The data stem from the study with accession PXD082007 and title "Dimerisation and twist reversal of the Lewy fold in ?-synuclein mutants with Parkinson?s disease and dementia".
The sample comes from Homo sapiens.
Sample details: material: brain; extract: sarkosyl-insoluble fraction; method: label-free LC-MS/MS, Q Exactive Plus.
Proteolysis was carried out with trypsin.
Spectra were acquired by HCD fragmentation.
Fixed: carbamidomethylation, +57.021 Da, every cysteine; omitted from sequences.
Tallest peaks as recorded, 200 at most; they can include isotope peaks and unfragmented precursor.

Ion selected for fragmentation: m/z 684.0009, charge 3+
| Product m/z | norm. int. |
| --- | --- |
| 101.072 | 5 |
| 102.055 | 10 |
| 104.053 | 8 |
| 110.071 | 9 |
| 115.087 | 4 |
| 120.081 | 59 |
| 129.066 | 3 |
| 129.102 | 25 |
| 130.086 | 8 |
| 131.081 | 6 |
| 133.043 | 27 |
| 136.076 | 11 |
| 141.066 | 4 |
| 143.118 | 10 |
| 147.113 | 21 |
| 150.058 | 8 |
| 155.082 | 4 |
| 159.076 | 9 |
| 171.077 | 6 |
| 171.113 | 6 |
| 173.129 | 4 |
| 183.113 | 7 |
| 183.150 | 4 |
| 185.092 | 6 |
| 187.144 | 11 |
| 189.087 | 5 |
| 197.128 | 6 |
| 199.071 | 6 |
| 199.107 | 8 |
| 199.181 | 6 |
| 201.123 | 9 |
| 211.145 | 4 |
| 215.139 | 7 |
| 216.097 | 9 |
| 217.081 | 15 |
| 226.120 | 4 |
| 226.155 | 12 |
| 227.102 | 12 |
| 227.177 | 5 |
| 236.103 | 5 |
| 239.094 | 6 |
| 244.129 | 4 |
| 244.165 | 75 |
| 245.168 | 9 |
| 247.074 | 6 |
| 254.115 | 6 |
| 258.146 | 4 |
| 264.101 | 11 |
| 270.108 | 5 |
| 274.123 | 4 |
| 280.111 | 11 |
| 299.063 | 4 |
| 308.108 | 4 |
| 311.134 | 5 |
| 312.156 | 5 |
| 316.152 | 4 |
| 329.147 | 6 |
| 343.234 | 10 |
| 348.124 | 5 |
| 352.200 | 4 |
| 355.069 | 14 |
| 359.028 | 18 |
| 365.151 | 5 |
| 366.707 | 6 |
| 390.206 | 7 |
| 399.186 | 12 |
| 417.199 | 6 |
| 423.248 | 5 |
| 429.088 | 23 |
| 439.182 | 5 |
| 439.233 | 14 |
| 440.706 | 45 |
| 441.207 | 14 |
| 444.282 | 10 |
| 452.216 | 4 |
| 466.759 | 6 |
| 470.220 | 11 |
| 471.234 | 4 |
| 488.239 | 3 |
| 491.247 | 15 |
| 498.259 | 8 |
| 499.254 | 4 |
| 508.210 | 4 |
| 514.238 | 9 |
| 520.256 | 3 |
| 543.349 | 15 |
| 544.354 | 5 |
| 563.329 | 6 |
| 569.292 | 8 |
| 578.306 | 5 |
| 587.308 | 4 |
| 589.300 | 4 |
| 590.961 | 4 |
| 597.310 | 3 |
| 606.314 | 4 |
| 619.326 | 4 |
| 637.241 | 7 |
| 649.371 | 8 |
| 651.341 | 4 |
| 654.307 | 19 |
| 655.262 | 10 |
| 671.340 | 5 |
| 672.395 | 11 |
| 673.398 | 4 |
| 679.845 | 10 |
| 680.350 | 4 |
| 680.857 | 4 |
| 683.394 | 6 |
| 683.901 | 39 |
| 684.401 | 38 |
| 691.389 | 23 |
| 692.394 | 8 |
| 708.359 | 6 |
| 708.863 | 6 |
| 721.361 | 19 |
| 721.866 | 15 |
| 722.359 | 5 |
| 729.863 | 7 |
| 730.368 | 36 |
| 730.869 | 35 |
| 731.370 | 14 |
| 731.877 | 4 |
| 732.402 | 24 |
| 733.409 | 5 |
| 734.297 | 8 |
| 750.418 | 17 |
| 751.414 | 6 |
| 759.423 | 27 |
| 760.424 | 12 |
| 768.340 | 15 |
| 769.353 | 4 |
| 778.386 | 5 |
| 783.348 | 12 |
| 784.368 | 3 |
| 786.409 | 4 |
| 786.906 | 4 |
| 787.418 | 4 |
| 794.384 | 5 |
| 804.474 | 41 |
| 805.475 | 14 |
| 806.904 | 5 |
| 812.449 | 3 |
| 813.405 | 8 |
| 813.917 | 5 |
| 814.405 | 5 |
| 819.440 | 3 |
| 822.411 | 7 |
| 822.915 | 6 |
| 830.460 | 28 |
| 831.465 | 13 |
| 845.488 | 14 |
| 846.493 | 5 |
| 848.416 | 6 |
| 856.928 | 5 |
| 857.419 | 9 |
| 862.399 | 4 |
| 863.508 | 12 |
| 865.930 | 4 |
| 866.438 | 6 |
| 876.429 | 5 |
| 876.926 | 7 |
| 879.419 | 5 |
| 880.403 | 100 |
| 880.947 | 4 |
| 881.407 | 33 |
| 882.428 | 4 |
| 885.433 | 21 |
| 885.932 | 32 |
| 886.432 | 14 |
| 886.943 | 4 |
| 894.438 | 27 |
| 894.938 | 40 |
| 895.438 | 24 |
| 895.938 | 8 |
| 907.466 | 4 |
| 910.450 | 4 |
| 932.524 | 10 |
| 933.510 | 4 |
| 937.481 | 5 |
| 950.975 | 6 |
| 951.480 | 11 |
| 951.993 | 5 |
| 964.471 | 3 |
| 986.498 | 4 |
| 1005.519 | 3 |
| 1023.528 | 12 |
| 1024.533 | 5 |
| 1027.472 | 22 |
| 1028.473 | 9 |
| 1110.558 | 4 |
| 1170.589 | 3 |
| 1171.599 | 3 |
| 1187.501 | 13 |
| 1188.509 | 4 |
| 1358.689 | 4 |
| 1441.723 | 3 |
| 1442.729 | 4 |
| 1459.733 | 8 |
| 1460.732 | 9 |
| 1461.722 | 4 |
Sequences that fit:
1. ITHSPLTICFPEYTGAN[+0.9840]K (very likely, 95%)
Mods: deamidation on N17
Explained intensity: 37%
Protein: Guanine nucleotide-binding protein G(i) subunit alpha-2 (GNAI2, P04899)
Taxon: Homo sapiens
Order not shown by the fragments: I1-T2, P5-L6, G15-A16
Fragment annotation: E immonium = 102.055, H immonium = 110.071, F immonium = 120.081, y1-H2O = 129.102, y1-NH3 = 130.086, C(cam) immonium = 133.043, Y immonium = 136.076, y1 = 147.113, a2 = 187.144, b2-H2O = 197.128, b2 = 215.139, y2-H2O = 244.129, y3-NH3 = 316.152, b3 = 352.200, b7-H2O++ = 366.707, y4 = 390.206, b8-H2O++ = 423.248, b4 = 439.233, y8++ = 440.706, y8++ isotope = 441.207, y5 = 491.247, y9++ = 514.238, b6 = 649.371, y6 = 654.307, b7-H2O = 732.402, b7-H2O isotope = 733.409, b7 = 750.418, b7 isotope = 751.414, y7 = 783.348, b8-H2O = 845.488, b8-H2O isotope = 846.493, y8-H2O = 862.399, b8 = 863.508, y8 = 880.403, y8 isotope = 881.407, b16-H2O++ = 885.932, b16-H2O++ isotope = 886.432, b16++ = 894.938, b16++ isotope = 895.438, b16++ 2nd isotope = 895.938, b9-H2O = 1005.519, b9 = 1023.528, b9 isotope = 1024.533, y9 = 1027.472, y9 isotope = 1028.473, b10 = 1170.589, b10 isotope = 1171.599, y10 = 1187.501, y10 isotope = 1188.509